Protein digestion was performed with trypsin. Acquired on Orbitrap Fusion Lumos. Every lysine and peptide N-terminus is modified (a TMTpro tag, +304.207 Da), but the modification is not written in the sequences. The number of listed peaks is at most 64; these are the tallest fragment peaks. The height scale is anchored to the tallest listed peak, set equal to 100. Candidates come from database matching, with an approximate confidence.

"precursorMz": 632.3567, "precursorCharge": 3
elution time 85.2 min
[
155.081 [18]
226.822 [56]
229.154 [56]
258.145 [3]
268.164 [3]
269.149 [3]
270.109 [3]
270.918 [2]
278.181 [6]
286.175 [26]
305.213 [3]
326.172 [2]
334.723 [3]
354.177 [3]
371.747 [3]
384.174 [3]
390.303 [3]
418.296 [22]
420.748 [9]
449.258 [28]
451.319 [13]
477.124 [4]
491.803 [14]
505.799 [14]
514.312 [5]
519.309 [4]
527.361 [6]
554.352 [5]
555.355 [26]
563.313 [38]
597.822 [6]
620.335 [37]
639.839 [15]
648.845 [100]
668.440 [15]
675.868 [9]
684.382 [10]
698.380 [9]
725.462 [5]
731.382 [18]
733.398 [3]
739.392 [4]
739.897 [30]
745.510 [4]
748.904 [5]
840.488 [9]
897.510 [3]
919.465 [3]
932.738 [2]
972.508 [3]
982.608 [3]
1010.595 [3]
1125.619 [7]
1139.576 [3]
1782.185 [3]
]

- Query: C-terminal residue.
  Leucine or isoleucine, i.e. L/I.

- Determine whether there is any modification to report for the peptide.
  No, nothing to report.

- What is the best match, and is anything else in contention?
  LHIGDGLDNGVTIGPL
Reliability: secure

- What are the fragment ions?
  155.081 is int(GP), 229.154 is y2+, 258.145 is int(GVT), 268.164 is y3-H2O+, 278.181 is b2++, 286.175 is y3+, 305.213 is intact tag, 334.723 is b3++, 390.303 is a1+, 418.296 is b1+, 420.748 is b5++, 449.258 is b6++, 505.799 is b7++, 527.361 is a2+, 555.355 is b2+, 563.313 is b8++, 620.335 is b9++, 639.839 is b10-H2O++, 648.845 is b10++, 668.440 is b3+, 698.380 is b11++, 725.462 is b4+, 739.897 is b12-H2O++, 748.904 is b12++, 840.488 is b5+, 897.510 is b6+, 1010.595 is b7+, 1125.619 is b8+